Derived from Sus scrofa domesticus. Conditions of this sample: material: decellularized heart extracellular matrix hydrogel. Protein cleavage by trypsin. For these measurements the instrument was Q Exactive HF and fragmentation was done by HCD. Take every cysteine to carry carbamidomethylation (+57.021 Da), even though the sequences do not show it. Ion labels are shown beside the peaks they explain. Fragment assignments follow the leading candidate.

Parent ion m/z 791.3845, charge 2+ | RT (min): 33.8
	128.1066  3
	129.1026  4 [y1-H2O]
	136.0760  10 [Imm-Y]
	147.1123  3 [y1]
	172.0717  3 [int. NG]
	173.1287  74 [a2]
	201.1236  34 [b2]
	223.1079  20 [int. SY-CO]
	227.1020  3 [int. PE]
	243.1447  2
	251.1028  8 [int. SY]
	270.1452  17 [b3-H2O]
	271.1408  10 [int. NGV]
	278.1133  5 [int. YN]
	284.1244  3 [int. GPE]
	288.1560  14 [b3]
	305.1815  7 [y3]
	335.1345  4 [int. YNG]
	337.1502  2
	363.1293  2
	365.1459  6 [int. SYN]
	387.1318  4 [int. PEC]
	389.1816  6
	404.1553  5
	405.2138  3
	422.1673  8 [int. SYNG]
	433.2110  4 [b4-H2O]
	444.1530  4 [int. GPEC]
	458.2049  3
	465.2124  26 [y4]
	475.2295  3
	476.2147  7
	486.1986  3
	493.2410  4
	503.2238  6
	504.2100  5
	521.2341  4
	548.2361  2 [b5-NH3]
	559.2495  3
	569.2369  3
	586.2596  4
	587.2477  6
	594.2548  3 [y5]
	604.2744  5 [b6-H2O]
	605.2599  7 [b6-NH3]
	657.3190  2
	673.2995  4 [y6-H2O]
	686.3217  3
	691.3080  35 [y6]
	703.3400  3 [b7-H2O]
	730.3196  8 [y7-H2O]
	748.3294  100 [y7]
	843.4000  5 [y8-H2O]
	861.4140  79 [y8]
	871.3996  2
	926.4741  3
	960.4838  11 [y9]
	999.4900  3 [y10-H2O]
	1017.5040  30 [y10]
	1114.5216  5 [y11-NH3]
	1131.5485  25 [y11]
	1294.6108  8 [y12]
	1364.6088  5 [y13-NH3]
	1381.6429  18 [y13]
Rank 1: TVSYNGVLGPECGTK
ID confidence: high, 99%
Calculated monoisotopic mass: 1580.7505 Da
Error: +2.5 ppm
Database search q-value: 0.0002
Source protein: Protein-glutamine gamma-glutamyltransferase 2 (TGM2, A0A0B8RZZ6)
Location: 513-527
Organism: Sus scrofa
Observed mass: 1580.754 Da